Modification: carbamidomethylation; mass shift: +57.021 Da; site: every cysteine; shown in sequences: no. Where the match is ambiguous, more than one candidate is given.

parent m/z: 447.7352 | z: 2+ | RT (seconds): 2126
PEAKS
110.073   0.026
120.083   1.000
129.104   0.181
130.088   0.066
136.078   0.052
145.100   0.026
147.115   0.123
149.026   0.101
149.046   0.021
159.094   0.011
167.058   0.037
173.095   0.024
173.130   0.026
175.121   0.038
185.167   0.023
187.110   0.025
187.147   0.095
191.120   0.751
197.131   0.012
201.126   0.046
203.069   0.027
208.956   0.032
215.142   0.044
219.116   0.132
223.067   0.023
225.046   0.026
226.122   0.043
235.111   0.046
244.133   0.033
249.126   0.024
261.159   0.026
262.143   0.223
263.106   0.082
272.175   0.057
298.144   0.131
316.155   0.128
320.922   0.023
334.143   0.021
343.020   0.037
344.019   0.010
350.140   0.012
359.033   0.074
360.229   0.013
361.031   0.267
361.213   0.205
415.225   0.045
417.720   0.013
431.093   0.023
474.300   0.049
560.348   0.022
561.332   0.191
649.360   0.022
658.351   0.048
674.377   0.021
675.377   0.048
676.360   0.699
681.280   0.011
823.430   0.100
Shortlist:
* AFDSIVN[+0.9840]K: 0.99
Calculated mass: 893.4494 Da
Backbone bonds with an ion: 7 of 7
Observed mass: 893.456 Da
Marked peaks: Imm-F 120.083; y1-H2O 129.104; y1-NH3 130.088; y1 147.115; int. SI-CO 173.130; a2 191.120; int. SI 201.126; int. DS 203.069; b2 219.116; int. FD-CO 235.111; y2-H2O 244.133; y2 262.143; int. FD 263.106; int. DSI-H2O 298.144; int. DSI 316.155; b3 334.143; int. FDS 350.140; y3 361.213; int. DSIV 415.225; y4 474.300; y5 561.332; y6-H2O 658.351; y6 676.360; y7 823.430

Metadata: The analysed material came from Homo sapiens. Digested with trypsin. MS2 fragmentation method: HCD.